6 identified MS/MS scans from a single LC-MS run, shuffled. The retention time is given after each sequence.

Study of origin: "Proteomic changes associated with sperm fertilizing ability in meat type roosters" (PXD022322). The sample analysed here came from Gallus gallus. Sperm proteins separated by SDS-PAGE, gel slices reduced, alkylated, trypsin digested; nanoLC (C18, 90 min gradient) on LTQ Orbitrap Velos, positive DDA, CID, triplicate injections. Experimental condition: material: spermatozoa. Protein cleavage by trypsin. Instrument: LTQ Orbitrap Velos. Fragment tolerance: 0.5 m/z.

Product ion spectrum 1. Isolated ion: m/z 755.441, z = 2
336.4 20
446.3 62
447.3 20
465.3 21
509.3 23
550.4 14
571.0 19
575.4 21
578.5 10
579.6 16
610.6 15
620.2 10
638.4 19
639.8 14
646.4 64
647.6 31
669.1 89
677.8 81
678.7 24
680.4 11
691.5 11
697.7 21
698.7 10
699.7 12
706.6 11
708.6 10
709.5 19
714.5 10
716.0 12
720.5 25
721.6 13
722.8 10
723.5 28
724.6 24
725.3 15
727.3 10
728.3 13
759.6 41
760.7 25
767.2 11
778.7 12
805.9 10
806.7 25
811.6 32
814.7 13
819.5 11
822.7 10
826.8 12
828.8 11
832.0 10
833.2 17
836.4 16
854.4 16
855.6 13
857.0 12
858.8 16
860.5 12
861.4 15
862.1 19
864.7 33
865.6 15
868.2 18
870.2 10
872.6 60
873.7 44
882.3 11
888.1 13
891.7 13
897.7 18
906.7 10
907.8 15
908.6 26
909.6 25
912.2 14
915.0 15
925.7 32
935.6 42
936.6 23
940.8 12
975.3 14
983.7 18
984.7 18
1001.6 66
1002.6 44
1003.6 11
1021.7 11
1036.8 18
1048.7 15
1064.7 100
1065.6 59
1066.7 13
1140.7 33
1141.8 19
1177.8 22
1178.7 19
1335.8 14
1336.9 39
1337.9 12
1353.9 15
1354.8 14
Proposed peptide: GVPVREILAELTGR
Confidence: firm
Identified fragments: 446.3 [y4], 575.4 [y5], 646.4 [y6], 759.6 [y7], 872.6 [y8], 1001.6 [y9], 579.6 [y10 2+], 1353.9 [y12], 677.8 [y12 2+], 509.3 [b5], 638.4 [b6], 864.7 [b8], 935.6 [b9], 1064.7 [b10], 1177.8 [b11], 1335.8 [b13], 447.3 [y4 iso1], 647.6 [y6 iso1], 760.7 [y7 iso1], 865.6 [b8 iso1], 936.6 [b9 iso1], 1002.6 [y9 iso1], 1065.6 [b10 iso1], 1178.7 [b11 iso1], 1354.8 [y12 iso1]
Elution time: 80.4 minutes

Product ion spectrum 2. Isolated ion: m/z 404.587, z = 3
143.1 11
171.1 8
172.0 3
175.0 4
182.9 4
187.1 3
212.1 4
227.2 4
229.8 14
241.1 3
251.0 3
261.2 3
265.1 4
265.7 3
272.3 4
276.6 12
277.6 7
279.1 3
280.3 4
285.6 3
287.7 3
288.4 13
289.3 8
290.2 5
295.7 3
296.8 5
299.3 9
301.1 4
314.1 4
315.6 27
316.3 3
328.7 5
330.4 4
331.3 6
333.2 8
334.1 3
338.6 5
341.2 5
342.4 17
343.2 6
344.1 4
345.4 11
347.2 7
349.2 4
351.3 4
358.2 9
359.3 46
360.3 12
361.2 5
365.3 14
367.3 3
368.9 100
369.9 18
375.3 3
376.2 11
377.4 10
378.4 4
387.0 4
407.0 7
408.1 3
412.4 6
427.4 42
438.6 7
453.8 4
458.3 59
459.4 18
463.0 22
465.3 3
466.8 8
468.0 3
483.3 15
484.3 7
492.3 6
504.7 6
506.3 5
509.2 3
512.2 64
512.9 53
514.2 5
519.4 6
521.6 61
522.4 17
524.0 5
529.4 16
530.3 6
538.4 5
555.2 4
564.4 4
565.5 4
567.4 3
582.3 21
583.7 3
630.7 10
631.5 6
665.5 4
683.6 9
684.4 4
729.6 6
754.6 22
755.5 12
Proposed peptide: GLGAAIVTAVALR
Confidence: firm
Identified fragments: 175.0 [y1], 288.4 [y2], 359.3 [y3], 458.3 [y4], 229.8 [y4 2+], 529.4 [y5], 315.6 [y6 2+], 729.6 [y7], 365.3 [y7 2+], 521.6 [y11 2+], 171.1 [b2], 299.3 [b4], 483.3 [b6], 582.3 [b7], 683.6 [b8], 342.4 [b8 2+], 754.6 [b9], 427.4 [b10 2+], 463.0 [b11 2+], 368.9 [b9-H2O 2+], 143.1 [a2], 360.3 [y3 iso1], 459.4 [y4 iso1], 530.3 [y5 iso1], 684.4 [b8 iso1], 755.5 [b9 iso1]
Elution time: 71.5 minutes

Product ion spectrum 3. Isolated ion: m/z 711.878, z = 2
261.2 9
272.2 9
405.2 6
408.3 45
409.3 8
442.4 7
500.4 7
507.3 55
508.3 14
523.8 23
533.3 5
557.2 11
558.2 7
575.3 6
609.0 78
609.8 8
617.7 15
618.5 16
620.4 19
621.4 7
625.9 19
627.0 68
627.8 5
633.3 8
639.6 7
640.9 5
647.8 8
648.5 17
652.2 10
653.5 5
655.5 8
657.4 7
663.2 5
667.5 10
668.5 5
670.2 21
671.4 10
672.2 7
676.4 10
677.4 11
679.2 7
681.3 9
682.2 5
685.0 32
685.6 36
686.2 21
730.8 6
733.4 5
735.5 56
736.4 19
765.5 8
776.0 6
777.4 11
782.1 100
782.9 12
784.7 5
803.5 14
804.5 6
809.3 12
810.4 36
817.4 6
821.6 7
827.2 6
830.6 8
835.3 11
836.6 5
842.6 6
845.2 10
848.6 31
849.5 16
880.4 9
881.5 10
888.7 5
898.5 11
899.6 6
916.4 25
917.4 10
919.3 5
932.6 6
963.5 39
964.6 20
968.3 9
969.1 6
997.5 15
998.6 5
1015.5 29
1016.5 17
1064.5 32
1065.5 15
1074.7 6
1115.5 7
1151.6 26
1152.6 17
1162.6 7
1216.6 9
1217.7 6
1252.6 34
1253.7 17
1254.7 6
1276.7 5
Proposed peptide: AVTSTDIDIVFNK
Confidence: firm
Identified fragments: 261.2 [y2], 408.3 [y3], 507.3 [y4], 620.4 [y5], 735.5 [y6], 848.6 [y7], 963.5 [y8], 1064.5 [y9], 1151.6 [y10], 1252.6 [y11], 627.0 [y11 2+], 676.4 [y12 2+], 272.2 [b3], 575.3 [b6], 803.5 [b8], 916.4 [b9], 1015.5 [b10], 1162.6 [b11], 1276.7 [b12], 442.4 [b5-H2O], 557.2 [b6-H2O], 670.2 [b7-H2O], 898.5 [b9-H2O], 997.5 [b10-H2O], 409.3 [y3 iso1], 508.3 [y4 iso1], 621.4 [y5 iso1], 671.4 [b7-H2O iso1], 736.4 [y6 iso1], 804.5 [b8 iso1], 849.5 [y7 iso1], 899.6 [b9-H2O iso1], 917.4 [b9 iso1], 964.6 [y8 iso1], 998.6 [b10-H2O iso1], 1016.5 [b10 iso1], 1065.5 [y9 iso1], 1152.6 [y10 iso1], 1253.7 [y11 iso1]
Elution time: 63.7 minutes

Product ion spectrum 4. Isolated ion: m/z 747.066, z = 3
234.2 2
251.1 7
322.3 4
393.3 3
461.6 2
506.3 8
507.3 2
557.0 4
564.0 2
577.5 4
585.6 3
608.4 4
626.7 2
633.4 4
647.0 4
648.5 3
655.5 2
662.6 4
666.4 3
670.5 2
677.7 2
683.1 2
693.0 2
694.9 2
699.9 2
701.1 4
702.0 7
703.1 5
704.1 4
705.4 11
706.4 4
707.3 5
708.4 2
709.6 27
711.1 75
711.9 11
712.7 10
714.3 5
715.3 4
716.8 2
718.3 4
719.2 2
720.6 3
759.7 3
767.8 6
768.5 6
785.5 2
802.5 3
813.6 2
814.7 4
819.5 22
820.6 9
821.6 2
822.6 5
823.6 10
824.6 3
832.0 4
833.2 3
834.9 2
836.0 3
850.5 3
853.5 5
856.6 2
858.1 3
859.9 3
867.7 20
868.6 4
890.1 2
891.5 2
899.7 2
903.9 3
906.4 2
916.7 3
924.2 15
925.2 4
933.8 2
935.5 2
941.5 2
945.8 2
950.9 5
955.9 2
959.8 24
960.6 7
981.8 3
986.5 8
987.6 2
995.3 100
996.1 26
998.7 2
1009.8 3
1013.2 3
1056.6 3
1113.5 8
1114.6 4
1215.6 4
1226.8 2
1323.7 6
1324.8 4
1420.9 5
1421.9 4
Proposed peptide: IHAALAQNPPIGSFDVFKEGK
Confidence: firm
Identified fragments: 608.4 [y5], 707.3 [y6], 822.6 [y7], 1056.6 [y9], 1113.5 [y10], 1323.7 [y12], 711.1 [y13 2+], 832.0 [y15 2+], 867.7 [y16 2+], 924.2 [y17 2+], 959.8 [y18 2+], 995.3 [y19 2+], 251.1 [b2], 322.3 [b3], 393.3 [b4], 506.3 [b5], 577.5 [b6], 705.4 [b7], 819.5 [b8], 564.0 [b11 2+], 709.6 [b14 2+ or y20 3+], 507.3 [b5 iso1], 706.4 [b7 iso1], 708.4 [y6 iso1], 820.6 [b8 iso1], 1114.6 [y10 iso1], 1324.8 [y12 iso1]
Elution time: 59.4 minutes

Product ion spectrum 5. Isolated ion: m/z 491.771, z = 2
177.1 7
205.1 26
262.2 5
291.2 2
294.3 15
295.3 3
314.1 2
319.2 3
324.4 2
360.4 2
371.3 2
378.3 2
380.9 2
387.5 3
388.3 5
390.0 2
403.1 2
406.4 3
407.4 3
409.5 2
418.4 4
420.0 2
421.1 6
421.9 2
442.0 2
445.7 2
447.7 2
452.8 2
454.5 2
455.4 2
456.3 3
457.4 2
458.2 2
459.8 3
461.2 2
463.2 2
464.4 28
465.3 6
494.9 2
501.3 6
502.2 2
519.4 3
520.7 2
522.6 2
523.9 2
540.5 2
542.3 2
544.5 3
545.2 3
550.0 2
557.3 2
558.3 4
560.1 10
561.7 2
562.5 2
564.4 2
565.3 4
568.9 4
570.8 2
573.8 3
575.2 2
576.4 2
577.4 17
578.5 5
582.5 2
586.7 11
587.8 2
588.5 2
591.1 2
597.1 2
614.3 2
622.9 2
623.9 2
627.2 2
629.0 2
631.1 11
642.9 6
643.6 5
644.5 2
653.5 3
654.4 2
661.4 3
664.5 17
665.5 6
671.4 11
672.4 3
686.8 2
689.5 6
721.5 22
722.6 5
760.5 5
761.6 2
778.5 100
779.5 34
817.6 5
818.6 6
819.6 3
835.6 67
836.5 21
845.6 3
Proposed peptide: FGGGSIGLFK
Confidence: firm
Identified fragments: 294.3 [y2], 407.4 [y3], 464.4 [y4], 577.4 [y5], 664.5 [y6], 721.5 [y7], 778.5 [y8], 835.6 [y9], 205.1 [b2], 262.2 [b3], 319.2 [b4], 406.4 [b5], 519.4 [b6], 689.5 [b8], 836.5 [b9], 760.5 [y8-H2O], 817.6 [y9-H2O], 388.3 [b5-H2O], 501.3 [b6-H2O], 558.3 [b7-H2O], 671.4 [b8-H2O], 291.2 [a4], 465.3 [y4 iso1], 502.2 [b6-H2O iso1], 578.5 [y5 iso1], 665.5 [y6 iso1], 672.4 [b8-H2O iso1], 722.6 [y7 iso1], 779.5 [y8 iso1]
Elution time: 59.0 minutes

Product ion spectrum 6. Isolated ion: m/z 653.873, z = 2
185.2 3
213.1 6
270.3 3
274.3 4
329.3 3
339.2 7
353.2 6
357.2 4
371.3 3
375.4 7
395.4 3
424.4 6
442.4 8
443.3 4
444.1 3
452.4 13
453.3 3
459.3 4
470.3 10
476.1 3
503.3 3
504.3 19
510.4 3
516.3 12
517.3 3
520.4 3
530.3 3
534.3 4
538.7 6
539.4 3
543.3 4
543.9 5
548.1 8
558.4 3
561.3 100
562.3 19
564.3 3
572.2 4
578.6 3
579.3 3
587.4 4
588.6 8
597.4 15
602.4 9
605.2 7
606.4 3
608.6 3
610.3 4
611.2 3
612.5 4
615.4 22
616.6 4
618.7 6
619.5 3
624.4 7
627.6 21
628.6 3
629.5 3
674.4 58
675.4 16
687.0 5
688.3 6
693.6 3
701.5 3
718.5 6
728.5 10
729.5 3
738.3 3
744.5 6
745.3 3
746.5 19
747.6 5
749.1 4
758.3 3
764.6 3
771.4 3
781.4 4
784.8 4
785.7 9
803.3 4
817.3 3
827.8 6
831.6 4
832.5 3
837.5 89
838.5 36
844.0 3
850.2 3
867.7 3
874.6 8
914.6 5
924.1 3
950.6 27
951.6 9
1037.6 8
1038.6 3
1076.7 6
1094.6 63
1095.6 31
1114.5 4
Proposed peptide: LVGSLYLGETVR
Confidence: firm
Identified fragments: 274.3 [y2], 375.4 [y3], 504.3 [y4], 561.3 [y5], 674.4 [y6], 837.5 [y7], 950.6 [y8], 1037.6 [y9], 1094.6 [y10], 597.4 [y11 2+], 213.1 [b2], 470.3 [b5], 746.5 [b7], 543.3 [y5-H2O], 1076.7 [y10-H2O], 588.6 [y11-H2O 2+], 339.2 [b4-H2O], 452.4 [b5-H2O], 615.4 [b6-H2O], 728.5 [b7-H2O], 914.6 [b9-H2O], 185.2 [a2], 329.3 [a4], 442.4 [a5], 453.3 [b5-H2O iso1], 562.3 [y5 iso1], 616.6 [b6-H2O iso1], 675.4 [y6 iso1], 729.5 [b7-H2O iso1], 747.6 [b7 iso1], 838.5 [y7 iso1], 951.6 [y8 iso1], 1038.6 [y9 iso1], 1095.6 [y10 iso1]
Elution time: 59.4 minutes